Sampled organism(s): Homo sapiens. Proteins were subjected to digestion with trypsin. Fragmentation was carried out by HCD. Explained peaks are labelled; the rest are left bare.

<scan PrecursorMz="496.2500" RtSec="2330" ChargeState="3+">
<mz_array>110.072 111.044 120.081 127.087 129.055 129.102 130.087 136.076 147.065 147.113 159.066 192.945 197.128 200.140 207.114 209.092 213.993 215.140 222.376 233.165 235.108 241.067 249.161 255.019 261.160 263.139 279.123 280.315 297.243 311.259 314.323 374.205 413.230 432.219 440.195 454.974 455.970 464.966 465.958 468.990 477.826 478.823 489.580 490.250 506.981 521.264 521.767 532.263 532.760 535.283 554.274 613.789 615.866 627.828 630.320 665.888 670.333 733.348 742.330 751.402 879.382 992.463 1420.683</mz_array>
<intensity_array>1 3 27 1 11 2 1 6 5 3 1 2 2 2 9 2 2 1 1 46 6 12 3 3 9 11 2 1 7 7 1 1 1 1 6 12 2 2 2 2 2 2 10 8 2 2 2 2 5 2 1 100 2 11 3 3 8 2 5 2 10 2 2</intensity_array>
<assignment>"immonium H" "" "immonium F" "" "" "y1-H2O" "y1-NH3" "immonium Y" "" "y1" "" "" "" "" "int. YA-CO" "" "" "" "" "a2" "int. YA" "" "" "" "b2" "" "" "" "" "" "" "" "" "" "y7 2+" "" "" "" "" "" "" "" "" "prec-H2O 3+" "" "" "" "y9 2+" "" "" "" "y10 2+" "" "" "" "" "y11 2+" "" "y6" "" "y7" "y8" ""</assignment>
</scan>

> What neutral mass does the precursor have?
(m/z − 1.00728) × 3 = 1485.728 Da.

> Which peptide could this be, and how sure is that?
{"FIYAIHDETSYK": "very likely"}

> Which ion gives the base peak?
m/z 613.789 is assigned as y10 2+, that is, the last 10 residues (YAIHDETSYK), charge 2+.

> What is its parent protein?
Breast cancer type 2 susceptibility protein (BRCA2, P51587), residues 590 to 601.

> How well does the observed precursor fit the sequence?
A theoretical m/z of 496.2453 puts the error at +9.5 ppm.